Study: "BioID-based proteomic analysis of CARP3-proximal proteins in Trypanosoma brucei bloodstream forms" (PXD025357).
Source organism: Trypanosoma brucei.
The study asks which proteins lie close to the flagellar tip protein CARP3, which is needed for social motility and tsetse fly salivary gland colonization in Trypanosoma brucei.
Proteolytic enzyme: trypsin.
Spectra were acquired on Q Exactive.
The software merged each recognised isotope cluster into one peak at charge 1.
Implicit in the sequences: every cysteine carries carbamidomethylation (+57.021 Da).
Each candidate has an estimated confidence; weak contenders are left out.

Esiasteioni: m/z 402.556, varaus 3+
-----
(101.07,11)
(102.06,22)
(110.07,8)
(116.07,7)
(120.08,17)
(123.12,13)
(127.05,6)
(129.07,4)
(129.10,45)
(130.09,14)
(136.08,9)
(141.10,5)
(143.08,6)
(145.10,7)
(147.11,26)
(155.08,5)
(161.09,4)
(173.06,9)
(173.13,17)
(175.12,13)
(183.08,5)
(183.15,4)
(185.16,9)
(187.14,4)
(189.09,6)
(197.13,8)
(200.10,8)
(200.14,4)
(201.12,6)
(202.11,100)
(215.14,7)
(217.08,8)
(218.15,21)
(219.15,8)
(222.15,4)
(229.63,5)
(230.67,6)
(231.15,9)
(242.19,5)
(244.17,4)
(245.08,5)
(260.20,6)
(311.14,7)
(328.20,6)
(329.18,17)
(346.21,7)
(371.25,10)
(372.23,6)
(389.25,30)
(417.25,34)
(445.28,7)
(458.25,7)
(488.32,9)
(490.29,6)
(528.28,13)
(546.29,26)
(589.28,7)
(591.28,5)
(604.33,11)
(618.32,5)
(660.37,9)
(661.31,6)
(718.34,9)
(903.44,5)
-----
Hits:
* KLFVGDEAQAK [99%]
Elemental formula: C54H88N14O17 | Theoretical neutral mass: 1204.6452 Da | Intensity explained: 48% | Backbone bonds with an ion: 9 of 10 | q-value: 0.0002 | From protein: Actin A (P12432) | Species: Trypanosoma brucei | Precursor neutral mass: 1204.646 Da | Stretches of unproven order: K1-L2
What each peak is: 101.07 (imm Q), 102.06 (imm E), 120.08 (imm F), 129.10 (y1-H2O+), 130.09 (y1-NH3+), 147.11 (y1+), 200.14 (y2-H2O+), 201.12 (y2-NH3+), 218.15 (y2+), 242.19 (b2+), 328.20 (y3-H2O+), 329.18 (y3-NH3+), 346.21 (y3+), 371.25 (b3-H2O+), 372.23 (b3-NH3+), 389.25 (b3+), 417.25 (y4+), 488.32 (b4+), 528.28 (y5-H2O+), 546.29 (y5+), 660.37 (b6+), 661.31 (y6+), 718.34 (y7+)